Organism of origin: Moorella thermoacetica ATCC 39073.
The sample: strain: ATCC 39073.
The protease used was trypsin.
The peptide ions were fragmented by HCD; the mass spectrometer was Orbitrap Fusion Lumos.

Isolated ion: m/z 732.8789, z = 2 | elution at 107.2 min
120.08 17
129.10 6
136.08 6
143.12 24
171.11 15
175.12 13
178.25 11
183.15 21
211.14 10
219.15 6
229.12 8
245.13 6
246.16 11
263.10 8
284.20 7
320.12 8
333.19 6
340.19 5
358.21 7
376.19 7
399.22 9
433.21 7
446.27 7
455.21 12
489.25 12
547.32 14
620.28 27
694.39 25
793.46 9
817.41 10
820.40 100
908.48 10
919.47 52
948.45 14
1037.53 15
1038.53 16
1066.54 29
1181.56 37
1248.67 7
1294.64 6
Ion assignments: immonium F at 120.08, a2 at 143.12, b2 at 171.11, y1 at 175.12, int. LD at 229.12, y2 at 246.16, int. DF at 263.10, b3 at 284.20, int. LDF at 376.19, b4 at 399.22, y4 at 489.25, y5 at 620.28, y7 at 820.40, y8 at 919.47, y9 at 1066.54, y10 at 1181.56, y11 at 1294.64
Likeliest peptide: GLLDFVSIMNEAR (prob. 99%)
PTMs: none; Formula: C64H105N17O20S; Precursor error: -0.7 ppm; Explained intensity: 62%; Backbone bonds with an ion: 9 of 12; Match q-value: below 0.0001; Observed mass: 1463.743 Da
Another precursor seems to contribute: DTDKPFLMPIEDVFTITGR (3+, m/z 732.37): y3 at 333.19, y4 at 446.27, y5 at 547.32, y6 at 694.39, y7 at 793.46, b7 at 817.41, y8 at 908.48, b8 at 948.45, y9 at 1037.53